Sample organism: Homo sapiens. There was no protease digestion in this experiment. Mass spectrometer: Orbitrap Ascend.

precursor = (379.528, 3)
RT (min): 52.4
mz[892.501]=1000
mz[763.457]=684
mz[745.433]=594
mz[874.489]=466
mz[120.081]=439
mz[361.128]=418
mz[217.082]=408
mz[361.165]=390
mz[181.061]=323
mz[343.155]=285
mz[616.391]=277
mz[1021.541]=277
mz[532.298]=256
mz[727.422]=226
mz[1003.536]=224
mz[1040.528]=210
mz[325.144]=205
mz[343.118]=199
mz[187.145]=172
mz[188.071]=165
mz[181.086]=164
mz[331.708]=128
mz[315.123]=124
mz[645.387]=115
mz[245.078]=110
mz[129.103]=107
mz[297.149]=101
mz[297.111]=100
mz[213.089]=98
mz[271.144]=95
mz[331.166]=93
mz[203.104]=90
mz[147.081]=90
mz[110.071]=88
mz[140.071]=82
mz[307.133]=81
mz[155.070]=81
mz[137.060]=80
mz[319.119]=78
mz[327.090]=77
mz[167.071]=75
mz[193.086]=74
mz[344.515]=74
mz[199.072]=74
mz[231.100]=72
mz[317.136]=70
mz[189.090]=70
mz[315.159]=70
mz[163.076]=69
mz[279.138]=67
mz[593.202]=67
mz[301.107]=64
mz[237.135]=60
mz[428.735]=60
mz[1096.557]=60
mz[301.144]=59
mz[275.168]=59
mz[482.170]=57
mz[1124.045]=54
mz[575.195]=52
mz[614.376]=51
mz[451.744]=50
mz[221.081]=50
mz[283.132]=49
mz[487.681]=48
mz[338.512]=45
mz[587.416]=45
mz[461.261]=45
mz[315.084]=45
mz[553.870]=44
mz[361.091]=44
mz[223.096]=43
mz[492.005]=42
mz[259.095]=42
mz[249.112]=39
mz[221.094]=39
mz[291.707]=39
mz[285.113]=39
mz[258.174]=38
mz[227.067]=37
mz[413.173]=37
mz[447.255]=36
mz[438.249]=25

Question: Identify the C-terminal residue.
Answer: F, phenylalanine.

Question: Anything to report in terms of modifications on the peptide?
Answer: No.

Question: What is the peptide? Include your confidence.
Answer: DEETLARRF (99%)

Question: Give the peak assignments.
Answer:
ion	m/z
imm(F)	120.081
ET-28 internal	203.104
ET-18 internal	213.089
a2	217.082
b2-18	227.067
ET internal	231.100
b2	245.078
y4^2+	275.168
y5^2+	331.708
y3-17	461.261
y4-17	532.298
y5-17	645.387
y6	763.457
y7-18	874.489
y7	892.501
y8-18	1003.536
y8	1021.541

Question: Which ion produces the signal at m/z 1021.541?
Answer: The peak at m/z 1021.541 is the ion y8, which here means the last 8 residues (EETLARRF), charge 1+.

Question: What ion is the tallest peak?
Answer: You are looking at y7 at m/z 892.501, which corresponds to the last 7 residues (ETLARRF), charge 1+.